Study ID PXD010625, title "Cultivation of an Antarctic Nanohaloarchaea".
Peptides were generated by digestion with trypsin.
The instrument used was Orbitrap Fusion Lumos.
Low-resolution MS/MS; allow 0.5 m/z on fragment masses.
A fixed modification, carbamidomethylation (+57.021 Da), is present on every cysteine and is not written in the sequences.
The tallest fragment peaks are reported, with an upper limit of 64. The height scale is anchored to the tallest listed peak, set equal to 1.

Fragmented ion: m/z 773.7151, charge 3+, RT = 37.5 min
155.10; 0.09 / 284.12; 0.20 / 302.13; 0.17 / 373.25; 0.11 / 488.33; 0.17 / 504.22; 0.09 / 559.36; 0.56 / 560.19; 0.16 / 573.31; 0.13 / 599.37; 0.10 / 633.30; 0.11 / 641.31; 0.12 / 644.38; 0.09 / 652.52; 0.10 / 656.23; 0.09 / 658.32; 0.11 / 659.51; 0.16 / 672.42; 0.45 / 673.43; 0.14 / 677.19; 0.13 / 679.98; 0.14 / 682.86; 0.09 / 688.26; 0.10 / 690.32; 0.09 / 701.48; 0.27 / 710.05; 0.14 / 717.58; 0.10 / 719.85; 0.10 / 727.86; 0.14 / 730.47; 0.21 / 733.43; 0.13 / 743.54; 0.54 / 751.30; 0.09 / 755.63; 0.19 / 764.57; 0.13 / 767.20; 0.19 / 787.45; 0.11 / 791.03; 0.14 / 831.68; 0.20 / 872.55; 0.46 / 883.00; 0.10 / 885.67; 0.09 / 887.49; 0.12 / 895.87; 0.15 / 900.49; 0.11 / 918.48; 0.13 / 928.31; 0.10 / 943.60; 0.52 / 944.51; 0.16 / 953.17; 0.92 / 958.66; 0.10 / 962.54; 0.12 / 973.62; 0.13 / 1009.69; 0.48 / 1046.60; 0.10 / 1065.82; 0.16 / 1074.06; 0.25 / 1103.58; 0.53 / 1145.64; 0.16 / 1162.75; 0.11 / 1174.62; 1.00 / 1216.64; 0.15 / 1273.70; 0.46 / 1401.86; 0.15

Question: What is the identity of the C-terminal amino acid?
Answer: R, that is, arginine.

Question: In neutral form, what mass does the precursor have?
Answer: The expression (m/z − 1.00728) × 3 evaluates to 2318.123 Da.

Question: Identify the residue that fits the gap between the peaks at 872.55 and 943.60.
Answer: Gap of 71.05 observed, consistent with residue mass 71.04 for alanine (A).

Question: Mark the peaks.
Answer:
155.10 → b2-H2O
284.12 → b3-H2O
302.13 → b3
488.33 → y4
559.36 → y5
560.19 → y5 isotope
573.31 → b10^2+
641.31 → b6-NH3
658.32 → b6
672.42 → y6
673.43 → y6 isotope
679.98 → b12-H2O^2+
701.48 → y13^2+
743.54 → y7
767.20 → y14^2+
787.45 → b7
831.68 → y15^2+
872.55 → y8
895.87 → y16^2+
900.49 → b8-H2O
918.48 → b8
943.60 → y9
944.51 → y9 isotope
953.17 → y17^2+
1009.69 → y18^2+
1046.60 → b9
1074.06 → y19^2+
1103.58 → y10
1145.64 → b10
1174.62 → y11
1216.64 → b11
1273.70 → y12
1401.86 → y13

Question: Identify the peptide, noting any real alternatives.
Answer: ATEINEEMKVACAEALAELAR
Confidence: high, 99%
Competing matches: none in contention

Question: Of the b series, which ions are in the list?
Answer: b3, b6, b7, b8, b9, b10 and b11.

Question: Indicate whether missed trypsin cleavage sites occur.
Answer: It contains 1, located after K9.

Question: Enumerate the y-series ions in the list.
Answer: y4, y5, y6, y7, y8, y9, y10, y11, y12, y13, y14, y15, y16, y17, y18 and y19.